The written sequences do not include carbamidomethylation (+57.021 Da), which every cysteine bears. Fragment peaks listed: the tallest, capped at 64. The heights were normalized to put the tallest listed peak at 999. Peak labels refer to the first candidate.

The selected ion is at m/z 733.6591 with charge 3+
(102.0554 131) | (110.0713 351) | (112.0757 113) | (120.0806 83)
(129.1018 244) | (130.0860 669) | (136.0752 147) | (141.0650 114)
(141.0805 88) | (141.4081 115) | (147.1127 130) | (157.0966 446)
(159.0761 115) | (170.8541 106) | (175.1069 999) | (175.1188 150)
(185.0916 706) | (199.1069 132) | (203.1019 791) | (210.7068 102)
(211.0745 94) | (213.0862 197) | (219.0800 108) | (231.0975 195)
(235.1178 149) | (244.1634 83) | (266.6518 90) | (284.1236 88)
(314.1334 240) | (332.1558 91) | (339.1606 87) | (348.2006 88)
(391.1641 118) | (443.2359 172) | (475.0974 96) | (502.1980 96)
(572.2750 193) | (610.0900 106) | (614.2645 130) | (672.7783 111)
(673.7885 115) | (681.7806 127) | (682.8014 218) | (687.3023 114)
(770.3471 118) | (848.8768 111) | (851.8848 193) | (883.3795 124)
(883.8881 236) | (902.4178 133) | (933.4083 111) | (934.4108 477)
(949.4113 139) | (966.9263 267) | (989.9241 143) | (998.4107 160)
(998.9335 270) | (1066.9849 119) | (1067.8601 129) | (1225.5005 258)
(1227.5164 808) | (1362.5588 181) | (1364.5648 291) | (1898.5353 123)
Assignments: imm. E (102.0554), imm. H (110.0713), imm. Y (136.0752), a2+ (175.1069), y1+ (175.1188), b2-H2O+ (185.0916), b2+ (203.1019), TE-H2O internal (213.0862), AM[Oxidation] internal (219.0800), TE internal (231.0975), b3-H2O+ (314.1334), TAM[Oxidation]A internal (391.1641), y4+ (443.2359), y5+ (572.2750), y10++ (614.2645), y11-H2O++ (673.7885), y11++ (682.8014), y6+ (687.3023), y15-CH4SO++ (851.8848), y15++ (883.8881), y16-CH4SO++ (902.4178), y16++ (934.4108), y17-H2O++ (989.9241), y17++ (998.9335), y10+ (1227.5164), y11+ (1364.5648)
Shortlist:
* TTETAM[Oxidation]AIHP[Oxidation]TYYDENGPR | 0.70
Neutral mass: 2197.955 Da

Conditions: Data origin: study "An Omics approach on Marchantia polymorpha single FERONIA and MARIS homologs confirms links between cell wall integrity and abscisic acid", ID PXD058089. Sample origin: Marchantia polymorpha. The digesting enzyme was trypsin. Data were collected with HCD fragmentation on Q Exactive Plus.